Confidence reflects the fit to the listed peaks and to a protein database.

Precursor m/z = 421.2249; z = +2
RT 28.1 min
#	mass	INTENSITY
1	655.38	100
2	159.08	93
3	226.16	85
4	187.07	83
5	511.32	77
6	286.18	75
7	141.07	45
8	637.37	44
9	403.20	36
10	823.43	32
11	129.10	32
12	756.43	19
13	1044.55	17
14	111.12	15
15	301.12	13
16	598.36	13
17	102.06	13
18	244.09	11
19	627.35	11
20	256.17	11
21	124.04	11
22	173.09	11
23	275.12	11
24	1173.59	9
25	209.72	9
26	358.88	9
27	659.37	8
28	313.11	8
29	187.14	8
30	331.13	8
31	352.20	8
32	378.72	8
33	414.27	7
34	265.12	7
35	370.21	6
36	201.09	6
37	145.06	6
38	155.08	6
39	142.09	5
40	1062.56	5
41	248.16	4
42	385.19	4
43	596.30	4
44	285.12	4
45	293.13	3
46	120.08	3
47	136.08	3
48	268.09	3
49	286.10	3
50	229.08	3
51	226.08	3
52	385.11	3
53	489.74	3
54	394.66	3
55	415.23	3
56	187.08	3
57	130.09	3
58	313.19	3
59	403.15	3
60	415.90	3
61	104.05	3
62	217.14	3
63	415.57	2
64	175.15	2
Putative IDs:
#1 GEGSPKPGI (0.99)
Mods: none | Share of listed intensity explained: 62% | Cleavages seen: 5 of 8 | Protein match: E3 ubiquitin-protein ligase CBL-B (CBLB, Q13191) | Protein's organism: Homo sapiens | Measured neutral mass: 840.435 Da
Identified fragments: 102.06 imm(E); 145.06 GS internal; 155.08 PG internal; 159.08 a2; 187.07 b2; 226.08 b3-H2O; 226.16 PK internal; 244.09 b3; 256.17 y5++; 286.18 y3; 313.11 b4-H2O; 313.19 SPK internal; 331.13 b4; 370.21 GSPK internal; 414.27 y4; 511.32 y5; 598.36 y6; 637.37 y7-H2O; 655.38 y7

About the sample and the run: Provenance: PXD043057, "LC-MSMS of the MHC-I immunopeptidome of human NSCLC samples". The analysed material came from Homo sapiens. Sample conditions: material: lung tumor tissue; clinical group: non-small cell lung carcinoma; extract: MHC class I immunoprecipitation (W6/32), eluted peptides. Undigested sample; no protease applied. The measurements were made on orbitrap.